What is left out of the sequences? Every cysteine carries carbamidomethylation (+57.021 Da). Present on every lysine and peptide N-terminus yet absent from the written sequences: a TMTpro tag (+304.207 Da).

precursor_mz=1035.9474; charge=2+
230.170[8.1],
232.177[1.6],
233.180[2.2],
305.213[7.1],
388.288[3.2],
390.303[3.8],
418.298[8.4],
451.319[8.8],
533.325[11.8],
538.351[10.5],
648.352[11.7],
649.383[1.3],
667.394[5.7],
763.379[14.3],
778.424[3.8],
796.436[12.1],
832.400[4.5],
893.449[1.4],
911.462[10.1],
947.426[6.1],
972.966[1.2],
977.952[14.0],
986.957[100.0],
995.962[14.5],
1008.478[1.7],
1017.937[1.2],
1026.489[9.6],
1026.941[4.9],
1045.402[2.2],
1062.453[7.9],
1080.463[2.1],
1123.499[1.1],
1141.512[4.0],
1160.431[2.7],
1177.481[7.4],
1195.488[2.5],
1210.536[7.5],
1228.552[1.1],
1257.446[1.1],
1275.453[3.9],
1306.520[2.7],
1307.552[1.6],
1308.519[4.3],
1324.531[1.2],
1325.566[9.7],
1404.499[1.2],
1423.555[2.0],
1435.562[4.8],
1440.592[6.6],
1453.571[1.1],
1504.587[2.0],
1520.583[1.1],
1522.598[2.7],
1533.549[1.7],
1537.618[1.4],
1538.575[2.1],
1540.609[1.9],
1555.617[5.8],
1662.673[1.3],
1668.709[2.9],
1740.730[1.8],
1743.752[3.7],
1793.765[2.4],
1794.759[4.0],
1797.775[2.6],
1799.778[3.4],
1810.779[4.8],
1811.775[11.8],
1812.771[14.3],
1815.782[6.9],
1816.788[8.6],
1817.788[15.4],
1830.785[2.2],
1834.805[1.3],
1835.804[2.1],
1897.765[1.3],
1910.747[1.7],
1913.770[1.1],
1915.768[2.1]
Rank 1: LDDDS[Phospho]DDDEESK
P(correct): 0.99
Calculated monoisotopic mass: 2069.8811 Da; Error: -0.4 ppm; Bond coverage: 11 of 11; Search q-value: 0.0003; Species: Homo sapiens; Precursor neutral mass: 2069.880 Da; Stretches of unproven order: none
Fragment matches: y1 +K at 451.32, y2 +S at 538.35, y3 +E at 667.39, y4 +E at 796.44, y5 +D at 911.46, y6 +D at 1026.49, y7 +D at 1141.51, y8 +S[Phospho] at 1308.52, y10 +DD at 1538.58, b1 +L at 418.30, b2 +D at 533.33, b3 +D at 648.35, b4 +D at 763.38, b6 +S[Phospho]D at 1045.40, b7 +D at 1160.43, b8 +D at 1275.45, b9 +E at 1404.50, b10 +E at 1533.55, y3-H2O at 649.38, y4-H2O at 778.42, y5-H2O at 893.45, y6-H2O at 1008.48, y7-H2O at 1123.50, y8-H3PO4 at 1210.54, y9-H3PO4 at 1325.57, y10-H3PO4 at 1440.59, y11-H3PO4 at 1555.62, b5-H3PO4 at 832.40, b6-H3PO4 at 947.43, b7-H3PO4 at 1062.45, b8-H3PO4 at 1177.48, b8-H2O at 1257.45, b9-H3PO4 at 1306.52, b10-H3PO4 at 1435.56, b11-H3PO4 at 1522.60, a1 at 390.30, precursor-H3PO4^2+ at 986.96, precursor-H2O^2+ at 1026.94, cleaved tag at 305.21

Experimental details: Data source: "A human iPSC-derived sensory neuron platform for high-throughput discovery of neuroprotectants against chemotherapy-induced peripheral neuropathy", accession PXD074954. The biological source of the sample is Homo sapiens. Protease: trypsin. The measurements used Orbitrap Ascend as the mass spectrometer and HCD for fragmentation.